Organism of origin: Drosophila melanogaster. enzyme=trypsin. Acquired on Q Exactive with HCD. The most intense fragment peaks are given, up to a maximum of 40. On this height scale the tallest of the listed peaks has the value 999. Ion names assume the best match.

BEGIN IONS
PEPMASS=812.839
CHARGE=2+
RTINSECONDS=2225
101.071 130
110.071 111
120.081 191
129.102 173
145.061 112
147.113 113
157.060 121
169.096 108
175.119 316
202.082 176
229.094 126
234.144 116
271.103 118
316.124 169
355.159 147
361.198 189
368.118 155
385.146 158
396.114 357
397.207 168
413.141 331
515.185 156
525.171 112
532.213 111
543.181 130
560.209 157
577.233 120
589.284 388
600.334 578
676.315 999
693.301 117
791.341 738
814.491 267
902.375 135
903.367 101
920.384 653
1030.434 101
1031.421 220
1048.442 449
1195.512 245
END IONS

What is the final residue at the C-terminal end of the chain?
Arginine [R].

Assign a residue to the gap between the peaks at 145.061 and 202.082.
The peaks are 57.021 apart, matching glycine (G) with residue mass 57.021.

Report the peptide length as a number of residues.
The peptide has 15 residues.

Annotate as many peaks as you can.
175.12,y1
361.20,y2
589.28,y5
676.32,y6
791.34,y7
920.38,y8
1048.44,y9
1195.51,y10
145.06,b2
202.08,b3
316.12,b4
577.23,b6
902.38,y8-H2O
1030.43,y9-H2O
1031.42,y9-NH3
413.14,b5-NH3
560.21,b6-NH3
229.09,internal-NN
101.07,immonium Q
120.08,immonium F

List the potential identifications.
{"SGGNNFQEN(+0.98)SGGNWR": "confident"}